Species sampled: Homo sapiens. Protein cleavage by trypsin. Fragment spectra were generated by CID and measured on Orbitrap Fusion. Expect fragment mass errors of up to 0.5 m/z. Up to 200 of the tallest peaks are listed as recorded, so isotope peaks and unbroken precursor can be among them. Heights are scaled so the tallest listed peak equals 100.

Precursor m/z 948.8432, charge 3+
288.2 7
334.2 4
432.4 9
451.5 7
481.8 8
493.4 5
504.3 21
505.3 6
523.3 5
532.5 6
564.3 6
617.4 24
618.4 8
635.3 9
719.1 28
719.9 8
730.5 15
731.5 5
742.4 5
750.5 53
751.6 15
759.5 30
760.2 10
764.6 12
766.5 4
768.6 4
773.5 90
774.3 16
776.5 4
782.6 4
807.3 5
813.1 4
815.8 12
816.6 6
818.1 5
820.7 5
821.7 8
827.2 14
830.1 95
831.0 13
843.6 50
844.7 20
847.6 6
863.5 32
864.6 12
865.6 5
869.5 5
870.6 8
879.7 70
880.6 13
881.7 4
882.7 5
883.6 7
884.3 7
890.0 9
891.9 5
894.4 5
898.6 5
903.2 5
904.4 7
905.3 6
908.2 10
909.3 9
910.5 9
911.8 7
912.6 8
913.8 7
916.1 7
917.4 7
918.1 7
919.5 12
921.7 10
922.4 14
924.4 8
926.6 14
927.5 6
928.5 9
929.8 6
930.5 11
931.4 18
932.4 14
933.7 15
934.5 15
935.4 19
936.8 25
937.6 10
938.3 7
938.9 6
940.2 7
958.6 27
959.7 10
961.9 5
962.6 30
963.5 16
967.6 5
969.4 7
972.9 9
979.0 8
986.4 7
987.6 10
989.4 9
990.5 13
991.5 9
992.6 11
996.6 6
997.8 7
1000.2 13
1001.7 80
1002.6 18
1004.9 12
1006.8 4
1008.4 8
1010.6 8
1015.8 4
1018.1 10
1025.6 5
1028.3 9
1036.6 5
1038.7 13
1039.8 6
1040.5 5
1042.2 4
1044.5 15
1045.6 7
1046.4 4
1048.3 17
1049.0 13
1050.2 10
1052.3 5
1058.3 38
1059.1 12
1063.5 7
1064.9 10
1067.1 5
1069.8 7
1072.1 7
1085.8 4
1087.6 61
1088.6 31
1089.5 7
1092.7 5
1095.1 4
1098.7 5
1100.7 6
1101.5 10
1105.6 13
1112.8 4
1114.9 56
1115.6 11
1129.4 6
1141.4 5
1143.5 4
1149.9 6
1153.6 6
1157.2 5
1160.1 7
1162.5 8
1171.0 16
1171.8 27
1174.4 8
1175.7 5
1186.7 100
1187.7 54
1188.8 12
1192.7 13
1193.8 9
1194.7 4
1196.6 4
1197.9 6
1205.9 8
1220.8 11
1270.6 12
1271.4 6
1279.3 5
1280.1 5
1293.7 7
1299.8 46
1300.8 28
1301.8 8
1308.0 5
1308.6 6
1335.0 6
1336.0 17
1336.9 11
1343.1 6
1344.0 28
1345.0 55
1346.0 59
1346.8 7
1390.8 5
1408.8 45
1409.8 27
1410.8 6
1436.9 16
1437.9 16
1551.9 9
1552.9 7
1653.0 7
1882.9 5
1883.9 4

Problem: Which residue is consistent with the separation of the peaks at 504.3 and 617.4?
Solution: The spacing comes out at 113.1. That corresponds to leucine or isoleucine (L/I), residue mass 113.1.

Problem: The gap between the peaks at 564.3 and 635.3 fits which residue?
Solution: The peaks are 71.0 apart, matching alanine (A) with residue mass 71.0.

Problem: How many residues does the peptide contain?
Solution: Peptide length = 23 residues.

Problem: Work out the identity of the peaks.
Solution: 288.2 (y2) | 504.3 (y4) | 617.4 (y5) | 730.5 (y6) | 843.6 (y7) | 958.6 (y8) | 1087.6 (y9) | 1186.7 (y10) | 1299.8 (y11) | 1436.9 (y12) | 719.1 (y12^2) | 1551.9 (y13) | 776.5 (y13^2) | 1653.0 (y14) | 827.2 (y14^2) | 1048.3 (y18^2) | 493.4 (b2) | 564.3 (b3) | 635.3 (b4) | 750.5 (b5) | 863.5 (b6) | 962.6 (b7) | 1192.7 (b9) | 1293.7 (b10) | 1408.8 (b11) | 773.5 (b12^2) | 830.1 (b13^2) | 879.7 (b14^2) | 1001.7 (b16^2) | 1058.3 (b17^2) | 1114.9 (b18^2) | 1279.3 (b21^2) | 1336.0 (b22^2) | 1390.8 (b11-18) | 764.6 (b12-18^2) | 992.6 (b16-18^2) | 1205.9 (b20-18^2) | 1105.6 (y19^2 or b18-18^2) | 505.3 (y4 M+1) | 618.4 (y5 M+1) | 731.5 (y6 M+1) | 751.6 (b5 M+1) | 844.7 (y7 M+1) | 864.6 (b6 M+1) | 959.7 (y8 M+1) | 963.5 (b7 M+1) | 1088.6 (y9 M+1) | 1187.7 (y10 M+1) | 1193.8 (b9 M+1) | 1300.8 (y11 M+1) | 1409.8 (b11 M+1) | 1437.9 (y12 M+1) | 1552.9 (y13 M+1)

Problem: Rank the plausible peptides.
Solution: (tmtpro)-TSAADLVTETDHLVEDLIISELR
ID confidence: 99%

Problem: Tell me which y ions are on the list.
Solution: y2, y4, y5, y6, y7, y8, y9, y10, y11, y12, y13, y14 and y18.

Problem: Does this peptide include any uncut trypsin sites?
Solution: No missed sites.

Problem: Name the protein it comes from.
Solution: Inositol monophosphatase 2 (IMPA2, O14732), residues 48 to 70.

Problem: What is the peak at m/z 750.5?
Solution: What appears at m/z 750.5 is b5, namely the first 5 residues (TSAAD), charge 1+.